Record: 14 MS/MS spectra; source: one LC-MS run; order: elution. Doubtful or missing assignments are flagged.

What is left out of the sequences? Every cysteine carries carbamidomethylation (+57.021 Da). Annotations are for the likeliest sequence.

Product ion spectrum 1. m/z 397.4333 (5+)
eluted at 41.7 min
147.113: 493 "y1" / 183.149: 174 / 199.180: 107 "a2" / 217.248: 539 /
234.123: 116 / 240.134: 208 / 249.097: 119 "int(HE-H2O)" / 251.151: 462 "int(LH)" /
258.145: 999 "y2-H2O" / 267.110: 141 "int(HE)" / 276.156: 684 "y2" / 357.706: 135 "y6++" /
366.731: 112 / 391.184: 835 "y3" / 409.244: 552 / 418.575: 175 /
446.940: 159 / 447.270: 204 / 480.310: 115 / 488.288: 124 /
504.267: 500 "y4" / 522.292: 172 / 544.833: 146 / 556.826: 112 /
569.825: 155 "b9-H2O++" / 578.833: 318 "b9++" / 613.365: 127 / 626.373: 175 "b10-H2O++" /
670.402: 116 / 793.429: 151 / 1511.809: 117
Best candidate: ILHEHRIEKLPLIDEK - 85%
Share of listed intensity explained: 60%
Bond coverage: 6 of 15
Protein match: Inosine-5'-monophosphate dehydrogenase (guaB, A0AAX1K1D5)
Location: 179-194
Residues the ladder does not order: I1-K9, P11-L12

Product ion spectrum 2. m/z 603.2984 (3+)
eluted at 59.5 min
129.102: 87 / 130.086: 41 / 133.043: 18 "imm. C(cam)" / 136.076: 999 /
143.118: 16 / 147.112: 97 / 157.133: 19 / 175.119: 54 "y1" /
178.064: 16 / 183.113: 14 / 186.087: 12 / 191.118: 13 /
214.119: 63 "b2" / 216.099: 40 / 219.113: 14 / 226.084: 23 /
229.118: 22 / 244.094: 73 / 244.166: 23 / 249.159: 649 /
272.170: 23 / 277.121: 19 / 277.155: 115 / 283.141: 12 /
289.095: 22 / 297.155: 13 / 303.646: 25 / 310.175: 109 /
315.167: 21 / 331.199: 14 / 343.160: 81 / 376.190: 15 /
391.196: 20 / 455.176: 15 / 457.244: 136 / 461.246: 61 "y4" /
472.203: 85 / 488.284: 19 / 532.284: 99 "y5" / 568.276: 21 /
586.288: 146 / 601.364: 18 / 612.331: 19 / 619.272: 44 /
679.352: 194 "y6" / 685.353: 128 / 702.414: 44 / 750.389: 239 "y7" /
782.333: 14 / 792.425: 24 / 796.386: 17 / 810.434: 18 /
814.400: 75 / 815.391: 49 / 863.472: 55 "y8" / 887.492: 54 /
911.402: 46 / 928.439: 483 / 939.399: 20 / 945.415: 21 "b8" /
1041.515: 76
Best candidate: VNVNTECQIAFANATR - 90%
Share of listed intensity explained: 16%
Bond coverage: 7 of 15
Protein match: Fructose-bisphosphate aldolase (fba, Q9ZES7)
Location: 129-144
Residues the ladder does not order: V1-N2, V3-Q8, N13-T15

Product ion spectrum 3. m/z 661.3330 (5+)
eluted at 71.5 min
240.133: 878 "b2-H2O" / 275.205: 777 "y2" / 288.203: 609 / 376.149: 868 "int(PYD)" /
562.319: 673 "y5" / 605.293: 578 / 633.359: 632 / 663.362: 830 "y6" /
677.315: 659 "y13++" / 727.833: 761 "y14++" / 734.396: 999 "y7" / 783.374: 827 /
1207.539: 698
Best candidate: EKGALELVIKPYDTYQTFDGDGQATSAEKK - 60%

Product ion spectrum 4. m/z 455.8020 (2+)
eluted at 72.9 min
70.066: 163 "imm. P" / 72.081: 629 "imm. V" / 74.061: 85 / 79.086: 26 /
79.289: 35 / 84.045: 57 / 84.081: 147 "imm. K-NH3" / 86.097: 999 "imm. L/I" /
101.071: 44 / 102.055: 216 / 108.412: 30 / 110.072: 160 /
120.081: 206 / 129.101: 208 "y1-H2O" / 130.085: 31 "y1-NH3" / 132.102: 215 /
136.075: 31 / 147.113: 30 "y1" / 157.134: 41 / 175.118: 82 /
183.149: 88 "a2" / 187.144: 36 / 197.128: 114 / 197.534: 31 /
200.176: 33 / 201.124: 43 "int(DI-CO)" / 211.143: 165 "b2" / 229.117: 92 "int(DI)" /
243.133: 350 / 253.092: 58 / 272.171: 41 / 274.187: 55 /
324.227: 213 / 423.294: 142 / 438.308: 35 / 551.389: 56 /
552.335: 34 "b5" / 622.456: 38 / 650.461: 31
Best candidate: IPDILLVK - 90%
Share of listed intensity explained: 52%
Bond coverage: 3 of 7
Protein match: Single-stranded-DNA-specific exonuclease RecJ (recJ, A0AAX1K3K9)
Location: 663-670
Residues the ladder does not order: I1-P2, D3-L5, L6-V7

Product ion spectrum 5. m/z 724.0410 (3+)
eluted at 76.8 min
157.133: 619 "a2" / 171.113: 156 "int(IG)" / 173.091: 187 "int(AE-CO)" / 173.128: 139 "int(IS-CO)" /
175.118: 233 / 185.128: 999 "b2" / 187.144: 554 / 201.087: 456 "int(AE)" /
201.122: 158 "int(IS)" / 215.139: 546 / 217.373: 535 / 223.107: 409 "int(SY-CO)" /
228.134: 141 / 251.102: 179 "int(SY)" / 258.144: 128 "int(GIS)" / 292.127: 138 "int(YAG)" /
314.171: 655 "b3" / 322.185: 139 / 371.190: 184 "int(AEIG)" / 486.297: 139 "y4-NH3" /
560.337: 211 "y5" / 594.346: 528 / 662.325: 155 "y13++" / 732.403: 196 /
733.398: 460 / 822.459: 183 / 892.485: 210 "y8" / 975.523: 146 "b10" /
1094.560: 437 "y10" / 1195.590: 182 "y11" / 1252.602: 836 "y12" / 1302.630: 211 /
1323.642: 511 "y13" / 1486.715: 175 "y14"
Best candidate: IAEIGISYAGTSDFANGLKDK - 90%
Share of listed intensity explained: 67%
Bond coverage: 9 of 20
Protein match: DegV family protein (IGS65_005035, A0AAX1JZH6)
Location: 225-245
Residues the ladder does not order: I1-A2, I4-S7, S12-D13, F14-N16, G17-K21

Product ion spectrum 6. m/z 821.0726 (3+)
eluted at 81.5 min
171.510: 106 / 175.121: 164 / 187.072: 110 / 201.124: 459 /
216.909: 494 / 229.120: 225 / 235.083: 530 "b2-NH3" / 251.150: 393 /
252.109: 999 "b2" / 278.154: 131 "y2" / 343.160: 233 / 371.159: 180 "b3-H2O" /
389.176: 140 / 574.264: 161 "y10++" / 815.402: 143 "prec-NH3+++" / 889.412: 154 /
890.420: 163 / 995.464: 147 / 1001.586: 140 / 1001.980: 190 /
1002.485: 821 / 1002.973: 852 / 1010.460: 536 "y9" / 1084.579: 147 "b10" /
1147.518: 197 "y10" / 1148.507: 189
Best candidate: NHHLIVLAEGVMHGEEFAAQMK - 60%

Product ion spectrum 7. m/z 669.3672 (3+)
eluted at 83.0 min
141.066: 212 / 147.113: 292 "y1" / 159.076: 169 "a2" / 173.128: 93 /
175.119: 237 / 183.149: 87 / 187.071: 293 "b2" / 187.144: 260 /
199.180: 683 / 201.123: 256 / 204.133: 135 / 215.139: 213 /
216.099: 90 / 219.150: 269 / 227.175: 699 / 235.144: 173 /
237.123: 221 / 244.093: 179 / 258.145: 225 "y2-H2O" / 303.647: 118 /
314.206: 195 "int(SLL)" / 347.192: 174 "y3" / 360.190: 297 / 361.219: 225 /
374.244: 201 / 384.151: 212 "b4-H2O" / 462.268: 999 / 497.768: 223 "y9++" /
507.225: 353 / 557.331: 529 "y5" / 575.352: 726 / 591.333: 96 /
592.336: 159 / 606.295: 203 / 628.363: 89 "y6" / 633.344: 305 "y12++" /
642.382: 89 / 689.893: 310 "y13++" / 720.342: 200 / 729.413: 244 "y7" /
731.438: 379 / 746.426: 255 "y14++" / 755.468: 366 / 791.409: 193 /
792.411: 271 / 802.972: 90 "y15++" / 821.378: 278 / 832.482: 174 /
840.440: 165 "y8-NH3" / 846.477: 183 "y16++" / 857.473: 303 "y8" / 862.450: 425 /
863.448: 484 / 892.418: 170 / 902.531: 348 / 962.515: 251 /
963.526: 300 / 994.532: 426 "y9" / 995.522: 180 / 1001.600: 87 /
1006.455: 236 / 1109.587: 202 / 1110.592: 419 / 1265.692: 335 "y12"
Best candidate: ADQSLLISALHQTAPLAEK - 99%
Share of listed intensity explained: 29%
Bond coverage: 13 of 18
Protein match: 5'-nucleotidase C-terminal domain-containing protein (IGS65_002255, A0AAX1K3E7)
Location: 678-696
Residues the ladder does not order: A1-D2, S8-L10, P15-L16, A17-E18
Further peaks fit a co-eluting peptide: ITYVEGDKSHMDWDYTGVLTSVR/4 at m/z 668.82, with y1 175.119, b2 215.139, y3 361.219, y4 462.268, y5 575.352, y7 731.438

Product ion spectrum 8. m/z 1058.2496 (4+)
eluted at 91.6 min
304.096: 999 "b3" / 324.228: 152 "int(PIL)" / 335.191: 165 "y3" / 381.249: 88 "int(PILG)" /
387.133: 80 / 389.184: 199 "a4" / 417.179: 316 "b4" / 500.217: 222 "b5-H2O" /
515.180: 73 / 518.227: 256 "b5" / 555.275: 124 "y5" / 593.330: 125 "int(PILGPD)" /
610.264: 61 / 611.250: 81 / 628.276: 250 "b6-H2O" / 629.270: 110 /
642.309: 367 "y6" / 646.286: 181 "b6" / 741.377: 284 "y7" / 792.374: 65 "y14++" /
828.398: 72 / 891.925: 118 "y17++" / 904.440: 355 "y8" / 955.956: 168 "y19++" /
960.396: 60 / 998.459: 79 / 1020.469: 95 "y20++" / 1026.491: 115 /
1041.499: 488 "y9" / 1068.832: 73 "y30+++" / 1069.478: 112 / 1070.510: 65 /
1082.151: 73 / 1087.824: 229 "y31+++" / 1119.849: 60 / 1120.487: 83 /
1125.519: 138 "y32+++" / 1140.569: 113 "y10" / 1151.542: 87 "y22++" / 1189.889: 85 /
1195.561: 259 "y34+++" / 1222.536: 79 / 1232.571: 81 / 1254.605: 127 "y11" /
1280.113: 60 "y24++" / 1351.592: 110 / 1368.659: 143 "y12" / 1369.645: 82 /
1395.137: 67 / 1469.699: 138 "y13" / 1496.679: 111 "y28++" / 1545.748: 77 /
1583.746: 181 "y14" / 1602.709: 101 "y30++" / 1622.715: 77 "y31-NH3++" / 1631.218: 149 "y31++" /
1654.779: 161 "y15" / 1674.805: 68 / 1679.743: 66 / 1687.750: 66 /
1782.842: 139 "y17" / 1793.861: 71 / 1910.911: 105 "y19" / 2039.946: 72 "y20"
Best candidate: DMGLTQPILGPDGFNDEKYVEGAGAANTNNVHYVSGYSTK - 99%
Share of listed intensity explained: 79%
Bond coverage: 25 of 39
Protein match: ABC transporter substrate-binding protein (IGS65_000420, A0AAX1K2I9)
Location: 254-293
Residues the ladder does not order: D1-G3, P7-I8, P11-D12, G13-D16, E17-K18, Y19-V20, G22-A23, G24-A25, G36-Y37, S38-K40

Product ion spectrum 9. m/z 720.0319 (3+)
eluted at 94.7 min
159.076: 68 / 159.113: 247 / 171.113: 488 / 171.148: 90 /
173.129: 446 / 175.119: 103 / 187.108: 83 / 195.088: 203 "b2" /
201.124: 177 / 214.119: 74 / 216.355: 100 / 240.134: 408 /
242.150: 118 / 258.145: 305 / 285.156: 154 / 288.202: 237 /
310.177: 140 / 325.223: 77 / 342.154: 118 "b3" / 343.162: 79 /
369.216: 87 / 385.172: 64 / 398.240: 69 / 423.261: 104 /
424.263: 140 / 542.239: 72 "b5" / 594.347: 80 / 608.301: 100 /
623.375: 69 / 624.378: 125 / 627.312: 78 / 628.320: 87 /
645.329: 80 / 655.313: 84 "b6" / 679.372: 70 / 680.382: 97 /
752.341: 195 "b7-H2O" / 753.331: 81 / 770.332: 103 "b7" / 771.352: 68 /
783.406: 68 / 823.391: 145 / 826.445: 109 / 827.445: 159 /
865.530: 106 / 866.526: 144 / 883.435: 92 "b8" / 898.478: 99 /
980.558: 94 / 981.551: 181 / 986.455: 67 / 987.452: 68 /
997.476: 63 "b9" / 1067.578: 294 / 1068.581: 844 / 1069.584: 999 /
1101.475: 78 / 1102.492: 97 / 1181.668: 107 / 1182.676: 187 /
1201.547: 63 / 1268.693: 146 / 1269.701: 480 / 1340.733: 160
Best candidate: GHFAELDLNAKPSLAFEGLE - 90%
Share of listed intensity explained: 9%
Bond coverage: 7 of 19
Protein match: tRNA N6-adenosine threonylcarbamoyltransferase (tsaD, Q8DVT0)
Location: 317-336
Residues the ladder does not order: G1-H2, A4-E5, A10-E20

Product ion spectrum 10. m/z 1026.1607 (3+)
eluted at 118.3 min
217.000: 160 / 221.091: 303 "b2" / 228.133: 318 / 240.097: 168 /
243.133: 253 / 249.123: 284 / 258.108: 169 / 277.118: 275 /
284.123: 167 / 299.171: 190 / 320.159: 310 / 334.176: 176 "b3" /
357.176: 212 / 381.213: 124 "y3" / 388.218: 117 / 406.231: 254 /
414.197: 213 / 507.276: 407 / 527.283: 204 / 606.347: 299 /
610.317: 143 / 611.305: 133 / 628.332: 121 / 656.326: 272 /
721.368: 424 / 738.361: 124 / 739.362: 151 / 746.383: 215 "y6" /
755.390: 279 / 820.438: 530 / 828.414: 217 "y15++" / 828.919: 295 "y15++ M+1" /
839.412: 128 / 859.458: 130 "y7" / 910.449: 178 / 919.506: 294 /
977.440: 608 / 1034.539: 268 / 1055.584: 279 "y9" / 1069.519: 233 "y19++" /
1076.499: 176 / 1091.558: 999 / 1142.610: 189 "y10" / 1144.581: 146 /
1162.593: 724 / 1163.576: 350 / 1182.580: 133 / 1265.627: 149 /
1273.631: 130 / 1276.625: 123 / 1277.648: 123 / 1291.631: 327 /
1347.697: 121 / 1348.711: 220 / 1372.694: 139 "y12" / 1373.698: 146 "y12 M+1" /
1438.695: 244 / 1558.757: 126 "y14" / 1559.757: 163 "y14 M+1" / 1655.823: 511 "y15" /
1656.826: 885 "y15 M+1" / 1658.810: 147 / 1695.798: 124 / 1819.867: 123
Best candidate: GYLEFDNVTFAYPGETESPVLHDISFK via the M+1 peak - 90%
Share of listed intensity explained: 26%
Bond coverage: 11 of 26
Residues the ladder does not order: G1-Y2, E4-V8, T9-Y12, G14-E15, T16-E17, P19-V20, H22-I24, S25-K27
Further peaks fit a co-eluting peptide: NIEGLEVGQEITVEQFEAGDVVDVTGTTK/3 at m/z 1026.51, with b2 228.133, b3 357.176, y4 406.231, b4 414.197, y5 507.276, b5 527.283, y6 606.347, b6 656.326, y7 721.368, b7 755.390, y8 820.438, y9 919.506, y10 1034.539, y11 1091.558, y12 1162.593, y13 1291.631, y14 1438.695, y16 1695.798

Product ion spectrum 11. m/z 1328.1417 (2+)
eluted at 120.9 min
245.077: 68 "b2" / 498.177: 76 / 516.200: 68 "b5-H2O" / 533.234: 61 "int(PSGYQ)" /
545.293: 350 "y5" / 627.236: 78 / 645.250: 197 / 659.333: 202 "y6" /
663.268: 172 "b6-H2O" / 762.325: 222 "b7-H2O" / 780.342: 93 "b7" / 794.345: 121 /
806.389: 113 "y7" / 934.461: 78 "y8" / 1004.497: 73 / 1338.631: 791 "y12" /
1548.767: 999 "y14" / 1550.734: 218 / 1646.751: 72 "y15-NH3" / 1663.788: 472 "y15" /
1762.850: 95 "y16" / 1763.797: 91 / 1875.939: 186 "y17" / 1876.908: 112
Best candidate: DETTSFVLVDPLPSGYQFNPEATK - 90%
Share of listed intensity explained: 81%
Bond coverage: 10 of 23
Residues the ladder does not order: D1-E2, T3-V7, P11-L12, P13-Y16, P20-K24

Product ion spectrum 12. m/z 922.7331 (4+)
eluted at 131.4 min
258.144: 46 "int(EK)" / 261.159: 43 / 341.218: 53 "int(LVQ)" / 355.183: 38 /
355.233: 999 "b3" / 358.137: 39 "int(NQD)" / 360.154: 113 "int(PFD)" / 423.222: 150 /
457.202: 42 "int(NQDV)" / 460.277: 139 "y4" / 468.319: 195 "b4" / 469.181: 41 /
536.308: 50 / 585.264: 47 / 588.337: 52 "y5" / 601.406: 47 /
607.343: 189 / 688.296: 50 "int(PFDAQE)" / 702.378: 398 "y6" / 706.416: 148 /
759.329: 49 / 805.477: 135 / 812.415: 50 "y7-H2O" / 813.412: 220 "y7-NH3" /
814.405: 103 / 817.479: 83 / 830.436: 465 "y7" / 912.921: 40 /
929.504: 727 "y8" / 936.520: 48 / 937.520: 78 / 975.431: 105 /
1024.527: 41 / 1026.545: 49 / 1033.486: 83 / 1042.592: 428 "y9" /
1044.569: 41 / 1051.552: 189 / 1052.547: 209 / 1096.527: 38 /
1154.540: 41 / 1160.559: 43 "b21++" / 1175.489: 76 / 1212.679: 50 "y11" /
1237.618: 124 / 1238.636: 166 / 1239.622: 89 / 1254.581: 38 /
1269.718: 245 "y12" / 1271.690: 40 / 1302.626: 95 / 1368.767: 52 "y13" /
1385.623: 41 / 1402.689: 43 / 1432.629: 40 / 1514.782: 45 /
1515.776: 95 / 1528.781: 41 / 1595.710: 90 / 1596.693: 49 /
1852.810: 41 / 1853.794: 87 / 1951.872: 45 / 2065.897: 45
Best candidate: ILQLPFDAQEASEAEKEYTGVVGGLLVQNQDVVK - 90%
Share of listed intensity explained: 57%
Bond coverage: 11 of 33
Protein match: Bifunctional purine biosynthesis protein PurH (purH, Q8DWK8)
Location: 351-384
Residues the ladder does not order: I1-Q3, P5-V21, G24-L25, D31-K34
Further peaks fit a co-eluting peptide: VKFLLDTPQQDGGQWDMVVALFEK/3 at m/z 922.14, with y3 423.222, y4 536.308, b5 601.406, y5 607.343, y6 706.416, y7 805.477, b7 817.479, y8 936.520, y9 1051.552

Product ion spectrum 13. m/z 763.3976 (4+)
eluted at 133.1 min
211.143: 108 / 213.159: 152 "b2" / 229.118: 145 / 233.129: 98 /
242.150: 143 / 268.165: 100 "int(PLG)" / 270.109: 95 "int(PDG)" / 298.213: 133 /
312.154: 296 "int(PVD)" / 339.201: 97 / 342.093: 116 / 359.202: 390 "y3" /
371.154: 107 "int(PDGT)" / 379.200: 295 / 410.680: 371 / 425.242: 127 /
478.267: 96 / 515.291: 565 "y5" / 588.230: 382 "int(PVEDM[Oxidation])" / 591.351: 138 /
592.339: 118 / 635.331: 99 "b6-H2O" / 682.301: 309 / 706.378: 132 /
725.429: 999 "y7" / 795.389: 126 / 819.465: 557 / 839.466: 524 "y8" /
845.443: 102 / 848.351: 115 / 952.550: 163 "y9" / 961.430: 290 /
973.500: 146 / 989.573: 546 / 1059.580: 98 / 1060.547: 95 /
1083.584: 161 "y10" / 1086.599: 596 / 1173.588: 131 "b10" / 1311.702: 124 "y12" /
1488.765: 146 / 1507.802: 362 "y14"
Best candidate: IVPVEDM[Oxidation]PYLPDGTPVDIMLNPLGVPSR - 90%
Share of listed intensity explained: 47%
Bond coverage: 10 of 27
Protein match: DNA-directed RNA polymerase subunit beta (rpoB, Q8DS46)
Location: 934-961
Residues the ladder does not order: I1-V2, P3-L10, P11-T14, P15-V16, D17-I18, P22-L23, G24-V25, P26-R28

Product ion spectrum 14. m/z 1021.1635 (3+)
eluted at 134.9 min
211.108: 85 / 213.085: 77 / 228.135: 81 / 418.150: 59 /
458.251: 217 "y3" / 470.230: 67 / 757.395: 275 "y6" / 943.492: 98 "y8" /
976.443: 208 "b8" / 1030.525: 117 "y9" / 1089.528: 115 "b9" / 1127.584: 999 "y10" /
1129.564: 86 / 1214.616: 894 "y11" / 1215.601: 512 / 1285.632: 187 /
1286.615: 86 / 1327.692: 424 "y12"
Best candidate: IPKEDMDFILDCAWLSPSSVGLEPWR - 90%
Share of listed intensity explained: 73%
Bond coverage: 9 of 25
Protein match: NAD(P)H-dependent oxidoreductase (IGS65_000725, A0AAX1K3V7)
Location: 28-53
Residues the ladder does not order: I1-F8, L10-W14, S19-V20, G21-E23, P24-R26

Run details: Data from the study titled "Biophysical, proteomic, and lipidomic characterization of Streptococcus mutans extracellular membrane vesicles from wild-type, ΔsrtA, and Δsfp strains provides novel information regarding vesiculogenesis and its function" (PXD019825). Taxon: Streptococcus mutans serotype C. Conditions of this sample: material: cytoplasmic membrane; medium: Terleckyj defined medium; genotype: srtA deletion. Protease used: trypsin. The measurements were made on Q Exactive HF.